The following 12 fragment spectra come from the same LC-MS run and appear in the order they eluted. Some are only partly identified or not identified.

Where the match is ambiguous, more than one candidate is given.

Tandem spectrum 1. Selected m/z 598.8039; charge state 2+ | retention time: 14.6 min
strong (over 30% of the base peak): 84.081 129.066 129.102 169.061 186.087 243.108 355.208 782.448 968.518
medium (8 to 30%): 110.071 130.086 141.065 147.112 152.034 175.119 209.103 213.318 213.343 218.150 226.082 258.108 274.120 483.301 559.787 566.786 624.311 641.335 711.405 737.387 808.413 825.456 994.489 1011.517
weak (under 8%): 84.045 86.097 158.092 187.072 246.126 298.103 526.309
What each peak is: 147.112 (y1 +K), 218.150 (y2 +A), 355.208 (y3 +H), 526.309 (y4 +K[Carbamyl]), 641.335 (y5 +D), 825.456 (y7 +AL), 1011.517 (y9 +GE), 186.087 (b2 +GQ), 243.108 (b3 +G), 129.102 (y1-H2O), 130.086 (y1-NH3), 624.311 (y5-NH3), 737.387 (y6-NH3), 994.489 (y9-NH3), 169.061 (b2-NH3), 226.082 (b3-NH3), 158.092 (a2), 187.072 (GE internal), 209.103 (HA internal), 258.108 (GEA internal), 84.045 (imm E-H2O), 84.081 (imm K-NH3), 86.097 (imm L/I), 110.071 (imm H)
ID: GQGEALDK[Carbamyl]HAK (confidence 0.85)
Elemental formula: C49H81N17O18
Bonds covered: 8 of 10

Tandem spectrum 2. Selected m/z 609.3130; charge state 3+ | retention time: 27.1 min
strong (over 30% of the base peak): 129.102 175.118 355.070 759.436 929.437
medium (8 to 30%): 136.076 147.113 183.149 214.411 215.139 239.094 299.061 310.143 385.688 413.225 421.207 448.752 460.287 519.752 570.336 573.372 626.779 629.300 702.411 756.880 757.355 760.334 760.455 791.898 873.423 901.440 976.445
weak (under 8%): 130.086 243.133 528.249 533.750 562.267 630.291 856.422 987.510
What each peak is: 175.118 (y1 +R), 460.287 (y4 +ITA), 573.372 (y5 +L), 702.411 (y6 +E), 759.436 (y7 +G), 448.752 (y8(2+) +H), 791.898 (y14(2+)), 856.422 (y15(2+) +E), 243.133 (b2 +LE), 757.355 (b6), 929.437 (b8 +TA), 533.750 (b9(2+) +H), 562.267 (b10(2+) +G), 626.779 (b11(2+) +E), 215.139 (a2), 901.440 (a8)
ID: LENERDTAHGELITAR isolated at M+1 (confidence 0.99)
Elemental formula: C75H125N25O28
Bonds covered: 9 of 15
From protein: CAP-Gly domain-containing protein (DPMN_007146, A0A9D4MVN1)
Protein's organism: Dreissena polymorpha

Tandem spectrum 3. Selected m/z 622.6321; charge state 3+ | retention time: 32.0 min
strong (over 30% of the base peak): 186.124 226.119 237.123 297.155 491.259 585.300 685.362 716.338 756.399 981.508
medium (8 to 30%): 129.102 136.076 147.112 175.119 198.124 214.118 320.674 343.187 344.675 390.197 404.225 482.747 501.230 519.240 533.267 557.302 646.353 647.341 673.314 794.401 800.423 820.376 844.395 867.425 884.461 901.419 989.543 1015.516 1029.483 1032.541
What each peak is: 147.112 (y1 +K), 390.197 (y3 +NE), 519.240 (y4 +E), 585.300 (b5), 716.338 (b6 +M), 844.395 (b7 +Q), 901.419 (b8 +G), 1029.483 (b9 +Q), 129.102 (y1-H2O), 501.230 (y4-H2O), 673.314 (y5-NH3), 820.376 (y6-NH3), 557.302 (a5)
ID: LARDEMQGQFK[Carbamyl]ENEK (confidence 0.65)

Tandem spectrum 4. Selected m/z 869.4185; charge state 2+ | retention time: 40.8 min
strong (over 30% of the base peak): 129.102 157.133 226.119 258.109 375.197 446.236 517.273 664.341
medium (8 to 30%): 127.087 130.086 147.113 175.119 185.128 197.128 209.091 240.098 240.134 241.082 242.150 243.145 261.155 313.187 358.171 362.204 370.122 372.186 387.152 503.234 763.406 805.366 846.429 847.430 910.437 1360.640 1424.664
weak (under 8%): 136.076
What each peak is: 147.113 (y1 +K), 261.155 (y2 +N), 375.197 (y3 +N), 446.236 (y4 +A), 517.273 (y5 +A), 664.341 (y6 +F), 763.406 (y7 +V), 910.437 (y8 +M[Oxidation]), 1424.664 (y12), 185.128 (b2 +AL), 313.187 (b3 +Q), 129.102 (y1-H2O), 130.086 (y1-NH3), 243.145 (y2-H2O), 358.171 (y3-NH3), 1360.640 (y12-CH4SO), 157.133 (a2), 240.098 (QE-H2O internal), 242.150 (LQ internal), 258.109 (QE internal), 387.152 (QEE internal)
ID: ALQEEQQM[Oxidation]VFAANNK isolated at M+1 (confidence 0.99)
Elemental formula: C73H117N21O26S
Bonds covered: 10 of 14
From protein: Uncharacterized protein (DPMN_088340, A0A9D4QX75)
Protein's organism: Dreissena polymorpha

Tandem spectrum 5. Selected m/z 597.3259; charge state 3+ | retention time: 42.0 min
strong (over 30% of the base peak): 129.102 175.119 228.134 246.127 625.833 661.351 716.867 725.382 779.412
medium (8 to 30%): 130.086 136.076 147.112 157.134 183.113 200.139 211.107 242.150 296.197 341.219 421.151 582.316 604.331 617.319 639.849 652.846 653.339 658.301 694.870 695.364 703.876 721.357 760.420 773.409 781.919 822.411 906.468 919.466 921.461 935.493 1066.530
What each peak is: 175.119 (y1 +R), 582.316 (y10(2+)), 625.833 (y11(2+) +S), 661.351 (y12(2+) +A), 725.382 (y13(2+) +Q), 781.919 (y14(2+) +I), 228.134 (b2 +LN), 341.219 (b3 +I), 617.319 (y11-NH3(2+)), 716.867 (y13-NH3(2+)), 773.409 (y14-NH3(2+)), 211.107 (b2-NH3), 200.139 (a2), 242.150 (IQ internal), 136.076 (imm Y)
ID: LNIQASGPYSSVAK[Carbamyl]RR (confidence 0.35)

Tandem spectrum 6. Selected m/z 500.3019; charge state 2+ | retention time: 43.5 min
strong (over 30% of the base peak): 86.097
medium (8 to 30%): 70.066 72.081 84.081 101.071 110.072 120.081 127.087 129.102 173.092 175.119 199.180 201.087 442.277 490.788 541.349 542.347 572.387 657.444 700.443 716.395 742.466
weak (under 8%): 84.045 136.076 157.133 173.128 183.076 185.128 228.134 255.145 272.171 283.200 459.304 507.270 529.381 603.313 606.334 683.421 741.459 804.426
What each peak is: 175.119 (y1 +R), 459.304 (y3 +LK[Carbamyl]), 572.387 (y4 +L), 700.443 (y5 +Q), 201.087 (b2 +EA), 442.277 (y3-NH3), 683.421 (y5-NH3), 183.076 (b2-H2O), 173.092 (a2), 228.134 (VQ internal), 72.081 (imm V), 84.045 (imm E-H2O), 86.097 (imm L/I), 101.071 (imm Q)
ID: EAVQLLK[Carbamyl]R (confidence 0.90)
Elemental formula: C43H78N14O13
Bonds covered: 5 of 7
From protein: Large ribosomal subunit protein uL4 C-terminal domain-containing protein (DPMN_106586, A0A9D4QJX5)
Protein's organism: Dreissena polymorpha

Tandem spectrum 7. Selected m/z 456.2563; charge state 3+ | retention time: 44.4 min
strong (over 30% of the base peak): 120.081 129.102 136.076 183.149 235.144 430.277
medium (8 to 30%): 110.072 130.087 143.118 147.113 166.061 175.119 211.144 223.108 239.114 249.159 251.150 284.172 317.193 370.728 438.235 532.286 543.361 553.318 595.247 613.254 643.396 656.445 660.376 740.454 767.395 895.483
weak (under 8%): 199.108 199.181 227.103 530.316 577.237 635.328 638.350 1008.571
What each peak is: 175.119 (y1 +R), 317.193 (y3 +AA), 430.277 (y4 +L), 543.361 (y5 +I), 656.445 (y6 +L), 239.114 (b2 +TH), 613.254 (b6), 595.247 (b6-H2O), 110.072 (imm H)
ID: THDGTTPLILAAR isolated at M+1 (confidence 0.99)
Elemental formula: C59H100N18O19
Bonds covered: 7 of 12
From protein: Notch (DPMN_145348, A0A9D4J188)
Protein's organism: Dreissena polymorpha

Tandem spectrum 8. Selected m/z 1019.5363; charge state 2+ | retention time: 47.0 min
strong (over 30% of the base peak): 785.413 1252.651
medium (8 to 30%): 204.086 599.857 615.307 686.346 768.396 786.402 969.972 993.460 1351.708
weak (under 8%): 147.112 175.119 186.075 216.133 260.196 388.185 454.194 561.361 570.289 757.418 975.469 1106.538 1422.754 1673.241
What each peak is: 147.112 (y1 +K), 260.196 (y2 +L), 561.361 (y5 +TTV), 1252.651 (y11), 1351.708 (y12 +V), 1422.754 (y13 +A), 216.133 (b2 +SK), 388.185 (b4 +GD), 615.307 (b6 +NI), 686.346 (b7 +A), 785.413 (b8 +V), 768.396 (b8-NH3), 757.418 (a8)
ID: SKGDNIAVPHNLDDTTVLK isolated at M+1 (confidence 0.90)
Elemental formula: C87H145N25O31
Bonds covered: 8 of 18
From protein: PDZ domain-containing protein (DPMN_000732, A0A9D4MK47)
Protein's organism: Dreissena polymorpha

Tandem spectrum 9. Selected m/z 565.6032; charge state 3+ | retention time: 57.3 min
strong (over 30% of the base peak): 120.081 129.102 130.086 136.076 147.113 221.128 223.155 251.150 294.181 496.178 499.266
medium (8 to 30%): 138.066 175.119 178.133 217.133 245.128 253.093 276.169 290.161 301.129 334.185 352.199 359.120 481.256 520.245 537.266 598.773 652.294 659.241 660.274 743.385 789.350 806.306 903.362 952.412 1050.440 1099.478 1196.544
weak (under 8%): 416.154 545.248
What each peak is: 147.113 (y1 +K), 294.181 (y2 +F), 537.266 (y4 +QD), 652.294 (y5 +D), 789.350 (y6 +H), 952.412 (y7 +Y), 1099.478 (y8 +F), 1196.544 (y9 +P), 598.773 (y9(2+)), 251.150 (b2 +HL), 352.199 (b3 +T), 499.266 (b4 +F), 743.385 (b6 +PF), 129.102 (y1-H2O), 130.086 (y1-NH3), 276.169 (y2-H2O), 520.245 (y4-NH3), 334.185 (b3-H2O), 481.256 (b4-H2O), 223.155 (a2), 217.133 (FP-CO internal), 245.128 (FP internal), 253.093 (HD internal), 301.129 (YH internal), 359.120 (DQD internal), 416.154 (YHD internal), 496.178 (HDQD internal), 545.248 (PFYH internal), 660.274 (PFYHD internal), 120.081 (imm F), 136.076 (imm Y)
ID: HLTFPFYHDQDFK (confidence 0.75)

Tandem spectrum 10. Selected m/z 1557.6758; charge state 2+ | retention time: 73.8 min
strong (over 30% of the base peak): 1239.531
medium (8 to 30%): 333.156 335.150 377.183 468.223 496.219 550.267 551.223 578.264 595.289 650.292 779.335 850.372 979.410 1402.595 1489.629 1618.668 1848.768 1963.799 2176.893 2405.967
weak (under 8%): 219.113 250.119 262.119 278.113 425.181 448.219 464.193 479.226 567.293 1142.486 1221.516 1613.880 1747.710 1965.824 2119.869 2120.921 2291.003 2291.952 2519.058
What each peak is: 335.150 (y2 +C[Carbamidomethyl]R), 464.193 (y3 +E), 551.223 (y4 +S), 650.292 (y5 +V), 779.335 (y6 +E), 850.372 (y7 +A), 979.410 (y8 +E), 1142.486 (y9 +Y), 1239.531 (y10 +P), 1402.595 (y11 +Y), 1489.629 (y12 +S), 1618.668 (y13 +E), 1747.710 (y14 +E), 1848.768 (y15 +T), 1963.799 (y16 +D), 2119.869 (y18 +GV), 2176.893 (y19 +G), 2405.967 (y21 +DN), 2519.058 (y22 +I), 219.113 (b2 +AF), 333.156 (b3 +N), 496.219 (b4 +Y), 595.289 (b5 +V), 1221.516 (y10-H2O), 578.264 (b5-NH3), 468.223 (a4), 567.293 (a5), 250.119 (NY-CO internal), 262.119 (FN internal), 278.113 (NY internal), 377.183 (NYV internal), 425.181 (FNY internal)
ID: AFNYVIDNGGVDTEESYPYEAEVSEC[Carbamidomethyl]R isolated at M+1 (confidence 0.99)
Elemental formula: C134H193N33O51S
Bonds covered: 22 of 26

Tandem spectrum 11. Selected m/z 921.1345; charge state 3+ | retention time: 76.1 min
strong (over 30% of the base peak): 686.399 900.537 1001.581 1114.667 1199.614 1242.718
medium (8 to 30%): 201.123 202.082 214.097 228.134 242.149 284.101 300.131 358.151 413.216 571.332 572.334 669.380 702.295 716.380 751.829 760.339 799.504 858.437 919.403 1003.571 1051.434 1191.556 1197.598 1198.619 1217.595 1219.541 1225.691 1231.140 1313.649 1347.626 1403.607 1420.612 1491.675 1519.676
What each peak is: 686.399 (y5), 900.537 (y7 +TI), 1001.581 (y8 +T), 1114.667 (y9 +I), 1242.718 (y10 +Q), 1231.140 (y21(2+)), 358.151 (b3 +WNG), 1051.434 (b8), 1219.541 (b10 +PA), 1420.612 (b12 +SN), 1519.676 (b13 +V), 760.339 (b13(2+)), 571.332 (y4-H2O), 669.380 (y5-NH3), 1225.691 (y10-NH3), 284.101 (b2-NH3), 919.403 (b7-NH3), 1403.607 (b12-NH3), 702.295 (b12-NH3(2+)), 751.829 (b13-NH3(2+)), 1491.675 (a13), 202.082 (SN internal), 228.134 (VQ internal), 242.149 (QI internal), 413.216 (IPW[Oxidation] internal)
ID: WNGYC[Carbamidomethyl]VRDPASNVQITTIPW[Oxidation]IVR (confidence 0.35)

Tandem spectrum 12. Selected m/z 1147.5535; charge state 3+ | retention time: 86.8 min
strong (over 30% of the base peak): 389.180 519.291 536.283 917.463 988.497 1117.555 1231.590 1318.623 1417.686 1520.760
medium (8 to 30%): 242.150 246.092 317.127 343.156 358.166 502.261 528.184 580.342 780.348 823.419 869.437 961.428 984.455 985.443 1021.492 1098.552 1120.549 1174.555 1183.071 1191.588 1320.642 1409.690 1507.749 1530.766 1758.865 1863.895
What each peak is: 580.342 (y5), 869.437 (y8 +SSD), 984.455 (y9 +D), 1863.895 (y16), 1183.071 (y20(2+)), 246.092 (b2 +MN), 317.127 (b3 +A), 961.428 (b9), 1174.555 (y20-NH3(2+)), 528.184 (b5-NH3)
ID: MNANNMALTIPYQLFIDN[Deamidated]EFLDSSDGKTFK isolated at M+2 (confidence 0.55); else MNANNMALTIPYQLFIDNEFLDSSDGKTFK isolated at M+3 (confidence 0.20); else MNANNMALTIPYQ[Deamidated]LFIDNEFLDSSDGKTFK isolated at M+2 (confidence 0.15)
From protein: formyltetrahydrofolate dehydrogenase (DPMN_000340, A0A9D4RPE9)
Protein's organism: Dreissena polymorpha

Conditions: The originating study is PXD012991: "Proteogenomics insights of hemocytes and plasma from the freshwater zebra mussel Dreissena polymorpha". Species: Dreissena polymorpha. Peptides were generated by digestion with trypsin. MS used: Q Exactive.